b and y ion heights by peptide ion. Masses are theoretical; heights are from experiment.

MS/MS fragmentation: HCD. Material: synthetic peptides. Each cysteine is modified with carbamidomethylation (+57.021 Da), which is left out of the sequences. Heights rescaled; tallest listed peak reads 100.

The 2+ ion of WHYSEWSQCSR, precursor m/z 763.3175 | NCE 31
175.119;9 "y1+"
324.146;83 "b2+"
422.182;4 "y3+"
487.209;21 "b3+"
550.240;3 "y4+"
637.272;12 "y5+"
670.278;43 "y10++"
823.352;27 "y6+"
952.394;13 "y7+"
1039.426;54 "y8+"
1202.490;100 "y9+"
1339.548;2 "y10+"

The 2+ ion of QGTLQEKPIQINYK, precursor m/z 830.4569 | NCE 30
147.113;19 "y1+"
186.087;10 "b2+"
287.135;23 "b3+"
310.176;40 "y2+"
400.219;17 "b4+"
424.219;49 "y3+"
498.280;1 "b9++"
502.300;1 "y8++"
528.278;6 "b5+"
537.303;23 "y4+"
562.309;3 "b10++"
618.851;3 "b11++"
630.851;4 "y10++"
657.320;7 "b6+"
665.362;19 "y5+"
675.872;4 "b12++"
687.393;9 "y11++"
737.917;10 "y12++"
757.404;6 "b13++"
766.428;10 "y13++"
778.446;4 "y6+"
785.415;11 "b7+"
875.499;100 "y7+"
995.552;6 "b9+"
1003.594;33 "y8+"
1123.611;4 "b10+"
1132.636;29 "y9+"
1236.695;6 "b11+"
1260.695;14 "y10+"
1350.738;3 "b12+"
1373.779;7 "y11+"
1474.826;1 "y12+"

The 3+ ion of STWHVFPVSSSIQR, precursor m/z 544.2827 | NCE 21
175.119;2 "y1+"
189.087;2 "b2+"
252.150;2 "y4++"
295.666;6 "y5++"
303.178;6 "y2+"
339.182;15 "y6++"
379.685;7 "b6++"
416.262;11 "y3+"
428.211;91 "b7++"
437.243;26 "y8++"
477.745;30 "b8++"
503.294;19 "y4+"
510.777;1 "y9++"
521.261;16 "b9++"
564.777;2 "b10++"
590.326;26 "y5+"
611.294;6 "b5+"
677.358;100 "y6+"
721.881;5 "y12++"
758.362;39 "b6+"
776.426;8 "y7+"
855.415;2 "b7+"
873.479;5 "y8+"
954.483;13 "b8+"
1041.515;2 "b9+"

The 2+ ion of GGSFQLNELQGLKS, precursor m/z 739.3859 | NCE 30
106.050;2 "y1+"
115.050;2 "b2+"
202.082;27 "b3+"
234.145;92 "y2+"
347.229;8 "y3+"
349.151;17 "b4+"
404.250;65 "y4+"
477.209;17 "b5+"
532.309;31 "y5+"
565.314;6 "y10++"
590.293;15 "b6+"
638.848;4 "y11++"
645.393;34 "y6+"
704.336;2 "b7+"
774.436;28 "y7+"
833.379;5 "b8+"
888.479;100 "y8+"
946.463;6 "b9+"
1001.563;97 "y9+"
1074.521;4 "b10+"
1129.621;46 "y10+"
1244.627;7 "b12+"
1276.690;5 "y11+"

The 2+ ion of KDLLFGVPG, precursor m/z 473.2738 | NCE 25
173.092;100 "y2+"
470.297;2 "b4+"
617.366;3 "b5+"
674.387;5 "b6+"
773.456;75 "b7+"

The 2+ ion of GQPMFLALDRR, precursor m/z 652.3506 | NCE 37
175.119;71 "y1+"
186.087;50 "b2+"
283.140;12 "b3+"
315.688;2 "y5++"
331.220;58 "y2+"
372.230;2 "y6++"
414.181;4 "b4+"
445.764;8 "y7++"
511.284;5 "y8++"
559.331;2 "y4+"
559.811;100 "y9++"
561.249;4 "b5+"
565.295;2 "b10++"
623.840;3 "y10++"
630.368;8 "y5+"
674.333;3 "b6+"
743.452;8 "y6+"
890.521;7 "y7+"
973.481;2 "b9+"
1021.561;4 "y8+"
1118.614;9 "y9+"
1129.582;4 "b10+"

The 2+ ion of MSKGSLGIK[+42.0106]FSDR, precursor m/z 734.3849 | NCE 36
175.119;33 "y1+"
219.080;3 "b2+"
347.175;3 "b3+"
377.178;7 "y3+"
404.196;2 "b4+"
524.246;16 "y4+"
625.349;17 "y11++"
668.865;11 "y12++"
694.352;24 "y5+"
807.436;11 "y6+"
864.457;65 "y7+"
977.541;25 "y8+"
1064.573;26 "y9+"
1121.595;100 "y10+"
1249.690;8 "y11+"
1336.722;8 "y12+"

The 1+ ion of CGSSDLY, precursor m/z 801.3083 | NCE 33
218.059;72 "b2+"
295.165;12 "y2+"
305.091;99 "b3+"
392.123;14 "b4+"
507.150;100 "b5+"
620.234;10 "b6+"